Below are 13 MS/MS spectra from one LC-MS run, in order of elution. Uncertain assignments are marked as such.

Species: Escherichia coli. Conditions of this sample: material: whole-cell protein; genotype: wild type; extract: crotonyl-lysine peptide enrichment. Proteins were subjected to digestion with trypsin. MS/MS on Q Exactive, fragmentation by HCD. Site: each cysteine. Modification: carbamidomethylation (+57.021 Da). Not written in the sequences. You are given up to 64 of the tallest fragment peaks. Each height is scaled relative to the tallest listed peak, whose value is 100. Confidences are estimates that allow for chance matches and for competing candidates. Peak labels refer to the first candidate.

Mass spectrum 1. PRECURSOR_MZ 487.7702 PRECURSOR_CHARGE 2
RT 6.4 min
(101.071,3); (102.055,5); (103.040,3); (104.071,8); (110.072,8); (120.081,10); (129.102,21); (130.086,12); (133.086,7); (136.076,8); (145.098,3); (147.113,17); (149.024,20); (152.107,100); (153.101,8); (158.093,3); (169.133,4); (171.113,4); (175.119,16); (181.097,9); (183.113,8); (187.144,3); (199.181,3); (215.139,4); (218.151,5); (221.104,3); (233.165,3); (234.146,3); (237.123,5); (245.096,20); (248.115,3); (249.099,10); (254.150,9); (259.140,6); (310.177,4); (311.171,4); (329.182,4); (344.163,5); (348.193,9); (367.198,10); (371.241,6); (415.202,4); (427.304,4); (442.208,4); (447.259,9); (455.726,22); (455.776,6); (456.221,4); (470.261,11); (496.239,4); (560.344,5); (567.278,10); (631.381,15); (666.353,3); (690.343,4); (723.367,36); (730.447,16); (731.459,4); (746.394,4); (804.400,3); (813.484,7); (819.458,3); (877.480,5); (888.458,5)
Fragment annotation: none
Sequences that fit: not identified
Measured neutral mass: 973.526 Da

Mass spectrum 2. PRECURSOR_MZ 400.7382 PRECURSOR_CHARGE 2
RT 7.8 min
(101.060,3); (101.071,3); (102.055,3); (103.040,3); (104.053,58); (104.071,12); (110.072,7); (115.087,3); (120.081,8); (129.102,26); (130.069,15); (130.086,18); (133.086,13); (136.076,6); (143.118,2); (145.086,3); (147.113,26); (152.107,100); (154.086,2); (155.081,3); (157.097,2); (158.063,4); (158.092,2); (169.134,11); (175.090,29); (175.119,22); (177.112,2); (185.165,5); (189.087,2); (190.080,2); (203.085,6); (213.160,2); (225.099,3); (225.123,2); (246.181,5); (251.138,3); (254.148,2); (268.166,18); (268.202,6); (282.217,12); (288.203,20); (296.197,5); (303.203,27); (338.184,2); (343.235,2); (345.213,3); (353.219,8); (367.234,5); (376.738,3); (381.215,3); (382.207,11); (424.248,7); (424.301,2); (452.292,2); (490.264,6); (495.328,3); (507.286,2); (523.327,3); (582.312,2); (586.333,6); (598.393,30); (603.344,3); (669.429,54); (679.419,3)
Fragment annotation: 147.11: y1, 246.18: y2, 303.20: y3, 598.39: y5, 669.43: y6, 203.09: b2, 129.10: y1-H2O, 130.09: y1-NH3, 175.09: a2, 353.22: internal K(cr)VG, 367.23: internal AK(cr)V, 104.05: Imm-M
Sequences that fit:
- MAK(cr)VGVK, 80%
- none of these, 20%
Measured neutral mass: 799.462 Da

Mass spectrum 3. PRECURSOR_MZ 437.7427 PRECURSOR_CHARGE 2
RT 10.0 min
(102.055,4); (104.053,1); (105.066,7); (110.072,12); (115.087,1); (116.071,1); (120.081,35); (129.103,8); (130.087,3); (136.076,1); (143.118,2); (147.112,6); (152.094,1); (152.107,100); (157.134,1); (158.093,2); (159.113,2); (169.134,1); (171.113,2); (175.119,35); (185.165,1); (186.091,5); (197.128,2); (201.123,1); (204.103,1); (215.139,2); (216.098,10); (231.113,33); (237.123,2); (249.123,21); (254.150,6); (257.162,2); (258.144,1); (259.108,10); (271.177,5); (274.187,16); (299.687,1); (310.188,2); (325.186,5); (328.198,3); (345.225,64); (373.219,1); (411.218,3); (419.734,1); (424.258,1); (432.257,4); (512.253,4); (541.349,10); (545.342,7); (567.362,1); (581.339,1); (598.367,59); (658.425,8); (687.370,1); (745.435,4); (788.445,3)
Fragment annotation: 175.12: y1, 274.19: y2, 345.23: y3, 541.35: y4, 271.18: y4++, 598.37: y5, 299.69: y5++, 745.44: y6, 373.22: y6++, 158.09: y1-NH3, 257.16: y2-NH3, 328.20: y3-NH3, 581.34: y5-NH3, 259.11: b2-H2O, 512.25: b4-H2O, 102.06: a1, 249.12: a2, 143.12: internal AV-CO, 171.11: internal AV, 254.15: internal GK(cr), 325.19: internal GK(cr)A, 424.26: internal GK(cr)AV, 120.08: Imm-F
Sequences that fit:
- EFGK(cr)AVR, 98%
Intensity explained: 56% | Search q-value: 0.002 | Measured neutral mass: 873.471 Da

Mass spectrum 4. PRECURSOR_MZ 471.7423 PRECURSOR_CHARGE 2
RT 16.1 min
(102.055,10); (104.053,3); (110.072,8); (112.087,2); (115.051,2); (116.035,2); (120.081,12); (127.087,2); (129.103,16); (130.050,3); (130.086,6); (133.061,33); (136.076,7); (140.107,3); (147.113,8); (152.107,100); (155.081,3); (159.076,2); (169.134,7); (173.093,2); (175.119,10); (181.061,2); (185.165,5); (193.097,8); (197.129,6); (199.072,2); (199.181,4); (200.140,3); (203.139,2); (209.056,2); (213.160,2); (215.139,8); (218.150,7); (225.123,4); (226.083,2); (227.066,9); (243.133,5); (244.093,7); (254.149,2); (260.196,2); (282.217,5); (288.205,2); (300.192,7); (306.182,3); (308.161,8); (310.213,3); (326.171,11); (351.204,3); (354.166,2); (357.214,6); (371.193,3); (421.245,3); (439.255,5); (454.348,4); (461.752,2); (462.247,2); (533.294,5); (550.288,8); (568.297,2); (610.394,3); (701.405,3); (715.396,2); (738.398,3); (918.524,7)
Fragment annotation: none
Sequences that fit: no confident match
Measured neutral mass: 941.470 Da

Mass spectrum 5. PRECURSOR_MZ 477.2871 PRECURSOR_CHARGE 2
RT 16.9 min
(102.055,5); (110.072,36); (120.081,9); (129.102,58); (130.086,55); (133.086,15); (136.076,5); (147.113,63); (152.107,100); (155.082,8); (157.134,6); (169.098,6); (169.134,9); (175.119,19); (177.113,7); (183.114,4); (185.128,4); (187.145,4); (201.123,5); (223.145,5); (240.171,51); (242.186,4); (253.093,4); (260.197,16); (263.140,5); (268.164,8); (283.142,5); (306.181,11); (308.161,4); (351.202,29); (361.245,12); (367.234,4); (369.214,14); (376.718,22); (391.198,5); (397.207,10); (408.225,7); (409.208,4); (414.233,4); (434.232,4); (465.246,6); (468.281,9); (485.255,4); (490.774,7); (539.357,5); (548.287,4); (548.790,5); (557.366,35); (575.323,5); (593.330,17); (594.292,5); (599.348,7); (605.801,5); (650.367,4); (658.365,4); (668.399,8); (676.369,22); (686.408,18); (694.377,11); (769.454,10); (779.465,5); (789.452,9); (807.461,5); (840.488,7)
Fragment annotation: 147.11: y1, 260.20: y2, 840.49: y7, 369.21: b4, 694.38: b6, 807.46: b7, 129.10: y1-H2O, 130.09: y1-NH3, 242.19: y2-H2O, 351.20: b4-H2O, 676.37: b6-H2O, 789.45: b7-H2O, 779.47: a7, 468.28: parent-H2O++, 102.06: Imm-E
Sequences that fit:
- IPASK(cr)ELK, 45%
- none of these, 55%
Measured neutral mass: 952.560 Da

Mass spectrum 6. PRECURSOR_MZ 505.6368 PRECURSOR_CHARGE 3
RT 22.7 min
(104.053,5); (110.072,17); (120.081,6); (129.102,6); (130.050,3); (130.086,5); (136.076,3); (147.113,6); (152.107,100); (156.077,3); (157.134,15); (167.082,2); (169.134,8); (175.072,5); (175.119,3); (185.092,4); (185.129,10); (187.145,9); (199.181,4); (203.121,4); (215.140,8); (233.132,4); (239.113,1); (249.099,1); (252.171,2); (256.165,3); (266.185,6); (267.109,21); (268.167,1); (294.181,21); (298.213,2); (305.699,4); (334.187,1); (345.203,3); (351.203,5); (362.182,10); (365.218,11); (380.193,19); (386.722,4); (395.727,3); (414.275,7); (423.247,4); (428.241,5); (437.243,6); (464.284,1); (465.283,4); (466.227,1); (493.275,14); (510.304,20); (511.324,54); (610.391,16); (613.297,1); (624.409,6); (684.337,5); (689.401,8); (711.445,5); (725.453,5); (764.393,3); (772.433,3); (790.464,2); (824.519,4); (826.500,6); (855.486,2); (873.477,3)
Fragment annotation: none
Sequences that fit: no confident match
Measured neutral mass: 1513.889 Da

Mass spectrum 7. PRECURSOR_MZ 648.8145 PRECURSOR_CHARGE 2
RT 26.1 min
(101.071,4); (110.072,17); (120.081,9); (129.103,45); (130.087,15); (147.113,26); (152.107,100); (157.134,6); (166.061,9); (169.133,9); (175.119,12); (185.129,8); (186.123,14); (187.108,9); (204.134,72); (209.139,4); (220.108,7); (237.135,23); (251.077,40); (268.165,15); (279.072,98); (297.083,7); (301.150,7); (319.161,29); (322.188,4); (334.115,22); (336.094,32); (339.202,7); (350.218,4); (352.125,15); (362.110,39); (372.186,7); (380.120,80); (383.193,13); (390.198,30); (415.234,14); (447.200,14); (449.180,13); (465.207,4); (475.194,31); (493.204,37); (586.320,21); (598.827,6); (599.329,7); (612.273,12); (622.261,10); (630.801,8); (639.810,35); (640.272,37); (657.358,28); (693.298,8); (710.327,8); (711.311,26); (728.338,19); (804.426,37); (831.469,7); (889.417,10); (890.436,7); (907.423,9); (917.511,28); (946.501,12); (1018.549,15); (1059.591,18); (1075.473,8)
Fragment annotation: none
Sequences that fit: no peptide assigned
Measured neutral mass: 1295.614 Da

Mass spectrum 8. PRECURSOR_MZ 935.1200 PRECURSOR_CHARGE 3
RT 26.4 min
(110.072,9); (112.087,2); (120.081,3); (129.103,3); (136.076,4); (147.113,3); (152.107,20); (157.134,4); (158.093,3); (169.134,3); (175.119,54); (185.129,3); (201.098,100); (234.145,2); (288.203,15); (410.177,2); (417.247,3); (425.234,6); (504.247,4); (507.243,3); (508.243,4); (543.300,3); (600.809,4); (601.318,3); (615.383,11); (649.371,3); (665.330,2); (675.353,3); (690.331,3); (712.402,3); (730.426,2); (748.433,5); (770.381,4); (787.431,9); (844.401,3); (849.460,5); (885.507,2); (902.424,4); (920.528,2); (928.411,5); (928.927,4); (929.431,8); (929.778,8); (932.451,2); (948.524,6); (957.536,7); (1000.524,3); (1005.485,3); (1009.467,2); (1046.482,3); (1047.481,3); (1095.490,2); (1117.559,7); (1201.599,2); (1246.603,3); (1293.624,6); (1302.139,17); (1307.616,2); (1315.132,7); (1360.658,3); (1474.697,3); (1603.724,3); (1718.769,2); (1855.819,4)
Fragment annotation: none
Sequences that fit: no reliable match
Measured neutral mass: 2802.338 Da

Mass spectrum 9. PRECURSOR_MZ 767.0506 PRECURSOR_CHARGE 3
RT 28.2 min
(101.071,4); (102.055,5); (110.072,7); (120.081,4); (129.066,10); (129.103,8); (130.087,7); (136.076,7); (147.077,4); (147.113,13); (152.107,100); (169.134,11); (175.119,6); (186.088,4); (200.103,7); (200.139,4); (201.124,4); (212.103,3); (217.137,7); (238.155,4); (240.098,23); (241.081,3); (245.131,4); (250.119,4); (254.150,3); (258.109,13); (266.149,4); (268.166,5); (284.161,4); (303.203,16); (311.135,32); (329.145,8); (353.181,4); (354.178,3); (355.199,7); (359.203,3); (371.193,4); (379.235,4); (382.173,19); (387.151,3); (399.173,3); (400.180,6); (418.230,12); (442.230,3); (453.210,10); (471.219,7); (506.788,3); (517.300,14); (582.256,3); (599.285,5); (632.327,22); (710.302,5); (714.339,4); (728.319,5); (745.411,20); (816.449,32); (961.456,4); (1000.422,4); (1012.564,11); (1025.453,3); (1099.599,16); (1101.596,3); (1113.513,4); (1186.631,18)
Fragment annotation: none
Sequences that fit: no confident match
Measured neutral mass: 2298.130 Da

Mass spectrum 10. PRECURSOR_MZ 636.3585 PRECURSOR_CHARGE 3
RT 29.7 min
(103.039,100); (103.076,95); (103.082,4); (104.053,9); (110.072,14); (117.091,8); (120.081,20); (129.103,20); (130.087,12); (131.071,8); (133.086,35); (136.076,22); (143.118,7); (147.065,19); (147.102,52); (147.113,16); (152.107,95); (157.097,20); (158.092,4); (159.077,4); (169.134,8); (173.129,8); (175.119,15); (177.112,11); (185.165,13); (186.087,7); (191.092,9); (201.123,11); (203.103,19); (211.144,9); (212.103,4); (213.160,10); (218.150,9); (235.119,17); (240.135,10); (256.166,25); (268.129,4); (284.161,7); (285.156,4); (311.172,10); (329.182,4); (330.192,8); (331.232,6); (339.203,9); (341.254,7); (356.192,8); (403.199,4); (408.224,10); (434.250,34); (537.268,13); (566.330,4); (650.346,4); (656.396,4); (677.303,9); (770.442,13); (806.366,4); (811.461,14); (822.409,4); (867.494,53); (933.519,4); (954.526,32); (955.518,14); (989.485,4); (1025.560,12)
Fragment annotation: none
Sequences that fit: not identified
Measured neutral mass: 1906.054 Da

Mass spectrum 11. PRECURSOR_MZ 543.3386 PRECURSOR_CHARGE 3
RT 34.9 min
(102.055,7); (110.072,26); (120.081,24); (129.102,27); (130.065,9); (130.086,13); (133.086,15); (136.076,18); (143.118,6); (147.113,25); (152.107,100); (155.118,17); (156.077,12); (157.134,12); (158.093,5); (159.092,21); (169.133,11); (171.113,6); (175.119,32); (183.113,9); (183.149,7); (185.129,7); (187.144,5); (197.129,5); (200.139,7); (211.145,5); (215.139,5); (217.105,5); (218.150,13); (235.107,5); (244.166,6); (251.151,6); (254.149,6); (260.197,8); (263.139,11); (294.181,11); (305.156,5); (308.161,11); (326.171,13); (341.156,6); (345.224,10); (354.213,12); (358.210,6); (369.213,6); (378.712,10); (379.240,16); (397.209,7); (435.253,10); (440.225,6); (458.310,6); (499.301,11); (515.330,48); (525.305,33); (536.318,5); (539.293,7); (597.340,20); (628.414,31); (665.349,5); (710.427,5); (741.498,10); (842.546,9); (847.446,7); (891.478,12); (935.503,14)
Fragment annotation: none
Sequences that fit: unassigned
Measured neutral mass: 1626.994 Da

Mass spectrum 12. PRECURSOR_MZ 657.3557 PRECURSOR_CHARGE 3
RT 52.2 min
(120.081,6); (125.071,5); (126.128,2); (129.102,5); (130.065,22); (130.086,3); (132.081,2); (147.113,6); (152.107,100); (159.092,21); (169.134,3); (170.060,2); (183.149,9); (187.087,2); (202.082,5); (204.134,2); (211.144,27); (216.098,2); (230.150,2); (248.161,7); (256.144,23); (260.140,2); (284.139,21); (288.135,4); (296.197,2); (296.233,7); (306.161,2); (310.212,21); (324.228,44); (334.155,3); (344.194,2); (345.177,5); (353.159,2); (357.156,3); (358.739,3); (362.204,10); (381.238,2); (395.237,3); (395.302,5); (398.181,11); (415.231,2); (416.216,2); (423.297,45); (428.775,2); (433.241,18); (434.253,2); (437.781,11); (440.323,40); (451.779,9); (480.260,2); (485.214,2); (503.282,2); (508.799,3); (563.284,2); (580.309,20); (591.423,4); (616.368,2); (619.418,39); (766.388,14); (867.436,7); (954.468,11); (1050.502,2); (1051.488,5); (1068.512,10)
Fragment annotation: none
Sequences that fit: no peptide assigned
Measured neutral mass: 1969.045 Da

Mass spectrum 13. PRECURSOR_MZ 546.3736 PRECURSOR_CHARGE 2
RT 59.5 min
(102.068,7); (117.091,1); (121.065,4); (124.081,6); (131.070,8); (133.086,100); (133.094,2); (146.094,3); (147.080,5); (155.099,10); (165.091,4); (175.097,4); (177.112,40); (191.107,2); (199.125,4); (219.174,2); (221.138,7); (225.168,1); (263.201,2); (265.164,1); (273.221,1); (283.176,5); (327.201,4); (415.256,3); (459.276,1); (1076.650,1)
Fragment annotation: none
Sequences that fit: no reliable match
Measured neutral mass: 1090.733 Da